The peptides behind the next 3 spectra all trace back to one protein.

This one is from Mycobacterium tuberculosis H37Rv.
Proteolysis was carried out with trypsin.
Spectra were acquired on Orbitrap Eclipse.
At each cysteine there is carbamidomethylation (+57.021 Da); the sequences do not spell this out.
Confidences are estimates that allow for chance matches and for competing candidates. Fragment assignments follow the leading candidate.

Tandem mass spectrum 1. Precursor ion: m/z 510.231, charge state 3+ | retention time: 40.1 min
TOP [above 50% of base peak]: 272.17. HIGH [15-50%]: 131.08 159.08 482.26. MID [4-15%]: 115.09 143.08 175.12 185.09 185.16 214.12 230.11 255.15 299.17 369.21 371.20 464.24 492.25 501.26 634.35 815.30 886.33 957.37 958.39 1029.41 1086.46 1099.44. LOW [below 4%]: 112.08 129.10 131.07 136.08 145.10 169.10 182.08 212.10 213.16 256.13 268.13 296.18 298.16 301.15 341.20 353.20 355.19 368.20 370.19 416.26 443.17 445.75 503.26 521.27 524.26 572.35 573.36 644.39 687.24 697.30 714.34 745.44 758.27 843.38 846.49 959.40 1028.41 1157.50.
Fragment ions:
y1: 175.12
y2: 272.17
y4: 524.26
y5: 714.34
y6: 843.38
y9: 1086.46
y10: 1157.50
b2: 159.08
b3: 230.11
b4: 301.15
y2-NH3: 255.15
b3-H2O: 212.10
a2: 131.08
internal AA-CO: 115.09
internal AA: 143.08
internal AAA: 214.12
internal W[Trp->Kynurenin]HD: 443.17
Matches:
1) SAAAAAGADEW[Trp->Kynurenin]HDPR - 90%

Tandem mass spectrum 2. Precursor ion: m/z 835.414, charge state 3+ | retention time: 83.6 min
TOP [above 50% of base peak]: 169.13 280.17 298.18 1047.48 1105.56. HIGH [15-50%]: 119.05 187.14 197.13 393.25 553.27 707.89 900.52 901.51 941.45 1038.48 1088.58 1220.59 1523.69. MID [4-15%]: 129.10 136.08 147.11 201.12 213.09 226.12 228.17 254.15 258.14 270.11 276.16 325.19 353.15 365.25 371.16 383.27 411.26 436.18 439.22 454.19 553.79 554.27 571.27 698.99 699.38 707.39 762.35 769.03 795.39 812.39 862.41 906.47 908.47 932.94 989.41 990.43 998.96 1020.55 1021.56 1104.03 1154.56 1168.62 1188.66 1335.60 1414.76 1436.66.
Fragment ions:
y1: 147.11
y2: 276.16
y3: 439.22
y7: 795.39
y10: 1105.56
y11: 1220.59
y12: 1335.60
y13: 1436.66
y14: 1523.69
y14++: 762.35
y16++: 862.41
y18++: 941.45
y19++: 998.96
y20++: 1047.48
y21++: 1104.03
y22++: 1154.56
b2: 197.13
b3: 298.18
b4: 411.26
y1-H2O: 129.10
y2-H2O: 258.14
y18-NH3++: 932.94
y20-H2O++: 1038.48
b3-H2O: 280.17
b4-H2O: 393.25
a2: 169.13
a4: 383.27
internal VT: 201.12
internal PD: 213.09
internal PDG: 270.11
internal PDGT: 371.16
imm(Y): 136.08
Matches:
1) PVTLPDGTTVSTDDGPRPGTTYEK - 99%

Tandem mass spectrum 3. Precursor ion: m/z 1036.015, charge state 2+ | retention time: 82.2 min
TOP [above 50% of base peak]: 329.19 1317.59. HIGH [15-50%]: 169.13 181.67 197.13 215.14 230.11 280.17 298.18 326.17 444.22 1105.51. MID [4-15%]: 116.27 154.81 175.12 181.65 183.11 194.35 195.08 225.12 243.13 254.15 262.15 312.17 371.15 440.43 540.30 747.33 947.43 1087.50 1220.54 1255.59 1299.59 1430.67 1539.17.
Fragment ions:
y1: 175.12
y3: 329.19
y4: 444.22
y7: 747.33
y9: 947.43
y11: 1105.51
y12: 1220.54
y13: 1317.59
y14: 1430.67
b2: 243.13
b5: 540.30
y3-NH3: 312.17
y11-H2O: 1087.50
y13-H2O: 1299.59
b2-H2O: 225.12
b3-H2O: 326.17
a2: 215.14
internal PV-CO: 169.13
internal PV: 197.13
internal TPV-H2O: 280.17
internal TPV: 298.18
internal PDGT: 371.15
Matches:
1) EITPVTLPDGTTVSTDDGPR - 99%

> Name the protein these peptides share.
Probable beta-ketoacyl CoA thiolase FadA3 (fadA3, O53422).

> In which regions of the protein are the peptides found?
SAAAAAGADEWHDPR (146-160), EITPVTLPDGTTVSTDDGPR (213-232), PVTLPDGTTVSTDDGPRPGTTYEK (216-239).

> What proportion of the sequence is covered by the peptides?
Together they cover 42 out of 405 residues (10%).